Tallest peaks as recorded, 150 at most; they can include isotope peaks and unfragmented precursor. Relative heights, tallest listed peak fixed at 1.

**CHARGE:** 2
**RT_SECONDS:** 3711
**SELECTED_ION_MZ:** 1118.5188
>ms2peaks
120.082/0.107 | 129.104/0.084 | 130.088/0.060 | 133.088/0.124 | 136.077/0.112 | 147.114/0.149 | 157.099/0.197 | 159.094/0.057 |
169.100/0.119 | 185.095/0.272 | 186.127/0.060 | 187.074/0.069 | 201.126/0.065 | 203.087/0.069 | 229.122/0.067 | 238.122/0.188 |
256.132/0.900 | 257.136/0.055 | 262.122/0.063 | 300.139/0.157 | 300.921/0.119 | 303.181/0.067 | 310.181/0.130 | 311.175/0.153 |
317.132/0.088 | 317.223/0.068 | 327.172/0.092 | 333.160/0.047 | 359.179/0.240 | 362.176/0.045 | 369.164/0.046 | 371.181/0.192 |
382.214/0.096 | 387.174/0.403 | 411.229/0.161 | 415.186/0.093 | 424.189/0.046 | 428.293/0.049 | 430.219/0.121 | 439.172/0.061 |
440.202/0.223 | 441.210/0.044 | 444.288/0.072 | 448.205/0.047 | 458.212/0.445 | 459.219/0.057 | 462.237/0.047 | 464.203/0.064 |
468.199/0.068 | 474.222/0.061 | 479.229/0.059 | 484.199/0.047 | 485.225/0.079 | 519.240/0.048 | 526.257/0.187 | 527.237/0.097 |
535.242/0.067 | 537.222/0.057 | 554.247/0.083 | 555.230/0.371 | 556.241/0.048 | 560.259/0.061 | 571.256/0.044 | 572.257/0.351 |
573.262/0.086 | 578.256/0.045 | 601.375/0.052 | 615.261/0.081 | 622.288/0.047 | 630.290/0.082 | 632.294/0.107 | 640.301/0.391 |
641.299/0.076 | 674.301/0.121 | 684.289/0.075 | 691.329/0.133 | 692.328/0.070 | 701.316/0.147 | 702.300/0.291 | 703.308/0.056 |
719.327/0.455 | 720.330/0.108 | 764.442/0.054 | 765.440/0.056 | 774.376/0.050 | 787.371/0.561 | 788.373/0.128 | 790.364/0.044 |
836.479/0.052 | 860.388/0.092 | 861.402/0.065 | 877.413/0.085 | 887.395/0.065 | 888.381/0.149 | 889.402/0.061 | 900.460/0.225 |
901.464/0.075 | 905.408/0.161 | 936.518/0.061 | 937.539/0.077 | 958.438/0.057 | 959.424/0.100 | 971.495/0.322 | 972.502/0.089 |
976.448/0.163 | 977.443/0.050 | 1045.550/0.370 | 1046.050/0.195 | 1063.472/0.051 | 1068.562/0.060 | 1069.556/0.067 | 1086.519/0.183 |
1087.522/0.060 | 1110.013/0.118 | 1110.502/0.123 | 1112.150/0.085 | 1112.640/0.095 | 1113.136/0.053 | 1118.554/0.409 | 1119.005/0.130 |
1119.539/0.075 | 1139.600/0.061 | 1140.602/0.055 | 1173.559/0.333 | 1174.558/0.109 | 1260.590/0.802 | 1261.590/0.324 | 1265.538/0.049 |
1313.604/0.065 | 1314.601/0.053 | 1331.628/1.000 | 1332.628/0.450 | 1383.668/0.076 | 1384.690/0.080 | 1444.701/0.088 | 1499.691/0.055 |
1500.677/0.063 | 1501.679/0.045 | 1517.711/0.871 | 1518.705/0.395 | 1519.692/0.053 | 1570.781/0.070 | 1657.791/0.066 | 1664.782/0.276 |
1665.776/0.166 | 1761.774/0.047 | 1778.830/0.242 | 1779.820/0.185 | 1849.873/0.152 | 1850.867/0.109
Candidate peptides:
- SPAMANFWASSDALFNDTYK - 0.99
Calculated monoisotopic mass: 2234.9943 Da; Backbone bonds with an ion: 18 of 19; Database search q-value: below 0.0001; Organism: Leuconostoc gasicomitatum; Precursor neutral mass: 2235.023 Da
Peak assignments: 147.114 -> y1 +K, 310.181 -> y2 +Y, 411.229 -> y3 +T, 526.257 -> y4 +D, 640.301 -> y5 +N, 787.371 -> y6 +F, 900.460 -> y7 +L, 971.495 -> y8 +A, 1086.519 -> y9 +D, 1173.559 -> y10 +S, 1260.590 -> y11 +S, 1331.628 -> y12 +A, 1517.711 -> y13 +W, 1664.782 -> y14 +F, 1778.830 -> y15 +N, 1849.873 -> y16 +A, 185.095 -> b2 +SP, 256.132 -> b3 +A, 387.174 -> b4 +M, 458.212 -> b5 +A, 572.257 -> b6 +N, 719.327 -> b7 +F, 905.408 -> b8 +W, 976.448 -> b9 +A, 1063.472 -> b10 +S, 1265.538 -> b12 +SD, 129.104 -> y1-H2O, 130.088 -> y1-NH3, 622.288 -> y5-H2O, 1499.691 -> y13-H2O, 1500.677 -> y13-NH3, 238.122 -> b3-H2O, 369.164 -> b4-H2O, 440.202 -> b5-H2O, 554.247 -> b6-H2O, 555.230 -> b6-NH3, 701.316 -> b7-H2O, 702.300 -> b7-NH3, 887.395 -> b8-H2O, 888.381 -> b8-NH3, 958.438 -> b9-H2O, 959.424 -> b9-NH3, 157.099 -> a2, 359.179 -> a4, 430.219 -> a5, 691.329 -> a7, 877.413 -> a8, 1110.013 -> precursor-NH3²⁺, 169.100 -> int(PA), 203.087 -> int(AM), 262.122 -> int(NF), 300.139 -> int(PAM), 317.132 -> int(MAN), 333.160 -> int(ANF), 371.181 -> int(PAMA), 448.205 -> int(NFW), 464.203 -> int(MANF), 485.225 -> int(PAMAN), 519.240 -> int(ANFW), 632.294 -> int(PAMANF), 120.082 -> immonium F, 136.077 -> immonium Y, 159.094 -> immonium W, 257.136 -> b3+i, 441.210 -> b5-H2O+i, 459.219 -> b5+i, 573.262 -> b6+i, 641.299 -> y5+i, 692.328 -> a7+i, 703.308 -> b7-NH3+i, 720.330 -> b7+i, 788.373 -> y6+i, 901.464 -> y7+i, 972.502 -> y8+i, 1087.522 -> y9+i, 1174.558 -> y10+i, 1261.590 -> y11+i, 1332.628 -> y12+i, 1501.679 -> y13-NH3+i, 1518.705 -> y13+i, 1665.776 -> y14+i, 1779.820 -> y15+i, 1850.867 -> y16+i
Likely also present: ADIDYSWDEAMTAYGNLGIK, 2+, precursor 1117.03. Ions: 187.074 -> b2, 317.223 -> y3, 415.186 -> b4, 578.256 -> b5, 601.375 -> y6, 764.442 -> y7

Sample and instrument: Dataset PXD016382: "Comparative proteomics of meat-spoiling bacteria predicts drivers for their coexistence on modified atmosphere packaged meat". The sample: material: bacterial cells; medium: meat simulation medium; time: exponential growth phase. The proteins were cleaved with trypsin. Fragmentation: HCD; instrument: Q Exactive HF-X.